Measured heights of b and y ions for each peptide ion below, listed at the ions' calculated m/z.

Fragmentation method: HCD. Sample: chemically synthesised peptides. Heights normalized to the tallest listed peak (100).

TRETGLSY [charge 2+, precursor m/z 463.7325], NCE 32
182.081 100 y(1)
258.156 4 b(2)
269.113 57 y(2)
373.196 4 b(7)^2
387.199 3 b(3)
488.246 5 b(4)
545.268 49 b(5)
658.352 77 b(6)
745.384 43 b(7)

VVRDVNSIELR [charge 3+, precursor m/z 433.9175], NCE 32
175.119 22 y(1)
199.144 3 b(2)
235.640 6 b(4)^2
265.668 2 y(4)^2
288.203 33 y(2)
342.195 3 b(6)^2
355.245 2 b(3)
385.711 3 b(7)^2
417.246 100 y(3)
470.272 22 b(4)
530.330 24 y(4)
551.304 12 y(9)^2
569.341 20 b(5)
600.838 15 y(10)^2
617.362 27 y(5)
683.383 22 b(6)
731.405 5 y(6)
770.416 19 b(7)

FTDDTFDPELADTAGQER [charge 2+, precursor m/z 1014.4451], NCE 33
175.119 6 y(1)
249.123 14 b(2)
304.162 3 y(2)
364.150 12 b(3)
432.220 2 y(3)
479.177 15 b(4)
489.242 8 y(4)
560.279 6 y(5)
580.225 11 b(5)
593.789 3 y(11)^2
661.326 26 y(6)
727.293 2 b(6)
776.353 14 y(7)
842.320 6 b(7)
847.390 22 y(8)
960.474 15 y(9)
1089.517 5 y(10)
1186.570 100 y(11)
1301.597 22 y(12)
1448.665 11 y(13)
1549.713 3 y(14)
1664.740 1 y(15)
1779.767 1 y(16)

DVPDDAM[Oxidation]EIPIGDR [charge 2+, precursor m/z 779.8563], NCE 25
175.119 2 y(1)
215.103 1 b(2)
347.167 3 y(3)
557.304 28 y(5)
670.388 4 y(6)
672.809 100 y(12)^2
799.431 4 y(7)
946.466 3 y(8)
1002.408 3 b(9)
1017.503 3 y(9)
1132.530 3 y(10)
1247.557 2 y(11)
1344.610 6 y(12)

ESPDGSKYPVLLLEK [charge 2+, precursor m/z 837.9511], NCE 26
147.113 8 y(1)
217.082 2 b(2)
276.155 14 y(2)
389.239 12 y(3)
429.162 3 b(4)
486.183 1 b(5)
502.324 7 y(4)
573.215 4 b(6)
587.293 3 b(11)^2
615.408 5 y(5)
623.874 14 y(11)^2
643.835 7 b(12)^2
681.387 2 y(12)^2
700.377 4 b(13)^2
701.310 3 b(7)
714.476 1 y(6)
729.914 100 y(13)^2
764.898 3 b(14)^2
773.430 26 y(14)^2
811.529 20 y(7)
864.373 8 b(8)
974.592 13 y(8)
1060.495 3 b(10)
1102.687 6 y(9)
1173.579 4 b(11)
1189.719 3 y(10)
1246.741 7 y(11)
1286.663 5 b(12)
1361.767 3 y(12)
1399.747 5 b(13)
1458.820 3 y(13)
1528.789 4 b(14)

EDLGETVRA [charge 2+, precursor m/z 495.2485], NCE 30
245.077 32 b(2)
246.156 11 y(2)
345.224 11 y(3)
358.161 2 b(3)
373.214 5 y(7)^2
446.272 52 y(4)
575.315 26 y(5)
632.336 100 y(6)
745.420 23 y(7)
860.447 5 y(8)

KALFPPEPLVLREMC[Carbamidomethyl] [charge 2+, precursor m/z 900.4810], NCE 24
179.048 12 y(1)
200.139 3 b(2)
313.223 9 b(3)
460.292 92 b(4)
557.345 10 b(5)
670.839 90 y(11)^2
708.317 3 y(5)
744.373 6 y(12)^2
745.940 3 b(13)^2
783.440 7 b(7)
800.915 2 y(13)^2
811.460 14 b(14)^2
836.433 5 y(14)^2
1017.522 11 y(8)
1092.645 2 b(10)
1243.617 18 y(10)
1340.670 100 y(11)
1487.739 8 y(12)
1600.823 3 y(13)
1671.860 2 y(14)

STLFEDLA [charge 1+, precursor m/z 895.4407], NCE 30
189.087 36 b(2)
203.139 21 y(2)
302.171 100 b(3)
449.239 68 b(4)
578.282 43 b(5)
693.309 43 b(6)

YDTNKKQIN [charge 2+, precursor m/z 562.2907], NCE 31
133.061 68 y(1)
246.145 33 y(2)
279.098 51 b(2)
423.246 100 y(7)^2
439.722 22 b(7)^2
480.759 63 y(8)^2
496.264 68 b(8)^2
502.298 14 y(4)
630.393 18 y(5)
744.436 13 y(6)
750.378 16 b(6)
845.484 18 y(7)
878.437 23 b(7)
960.511 12 y(8)
991.521 15 b(8)